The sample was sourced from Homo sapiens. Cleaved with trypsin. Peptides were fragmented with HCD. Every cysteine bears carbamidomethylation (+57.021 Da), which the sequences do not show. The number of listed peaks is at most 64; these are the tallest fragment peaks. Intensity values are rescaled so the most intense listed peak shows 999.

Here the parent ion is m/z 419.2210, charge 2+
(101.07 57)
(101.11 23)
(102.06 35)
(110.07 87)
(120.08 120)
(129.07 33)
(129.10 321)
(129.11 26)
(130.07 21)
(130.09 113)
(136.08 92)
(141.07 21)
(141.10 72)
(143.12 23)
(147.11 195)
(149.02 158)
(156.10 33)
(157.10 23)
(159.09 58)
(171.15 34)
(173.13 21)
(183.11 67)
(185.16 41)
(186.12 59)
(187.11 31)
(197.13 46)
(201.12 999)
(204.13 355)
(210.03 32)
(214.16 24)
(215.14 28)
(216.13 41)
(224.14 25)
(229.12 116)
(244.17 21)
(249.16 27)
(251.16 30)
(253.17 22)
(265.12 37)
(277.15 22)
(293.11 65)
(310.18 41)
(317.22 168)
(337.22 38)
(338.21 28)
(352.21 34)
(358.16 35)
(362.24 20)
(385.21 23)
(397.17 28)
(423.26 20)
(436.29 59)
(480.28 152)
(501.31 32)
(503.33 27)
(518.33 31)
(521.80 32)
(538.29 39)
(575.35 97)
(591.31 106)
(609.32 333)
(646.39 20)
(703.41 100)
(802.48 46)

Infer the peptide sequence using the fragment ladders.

The precursor's neutral mass is 836.427 Da, given m/z 419.2210 and charge 2+.

Here is the y series, read from the C-terminus and starting from water plus a proton (19.018):
y1 147.11: +128.09 = K
y2 204.13: +57.02 = G
y3 317.22: +113.09 = L/I
y4 480.28: +163.06 = Y
y5 609.32: +129.04 = E
From the last y ion to the intact peptide (MH+): 228.11 = tentatively D + L/I, or E + V, order unknown

The b series goes from the N-terminus, and its starting value is a proton (1.007):
b2 229.12: +228.11 = tentatively D + L/I, or E + V, or M + P, order unknown
b3 358.16: +129.04 = E

So far the sequence reads <gap 228.11>EYLGK, with masses in place of the unread parts. Any L could be I.

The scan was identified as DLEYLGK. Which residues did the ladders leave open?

- DL: calculated 228.111, observed 228.11
Total: 836.428 Da calculated, 836.427 Da from the precursor.

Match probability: 98%
Peak annotations:
201.12 → a2
204.13 → y2
609.32 → y5
129.10 → y1-H2O
147.11 → y1
317.22 → y3
480.28 → y4
229.12 → b2
130.09 → y1-NH3
591.31 → y5-H2O
136.08 → Y immonium
293.11 → int. EY
186.12 → y2-H2O
265.12 → int. EY-CO
102.06 → E immonium
358.16 → b3
187.11 → y2-NH3
249.16 → int. YL-CO
101.11 → K immonium
277.15 → int. YL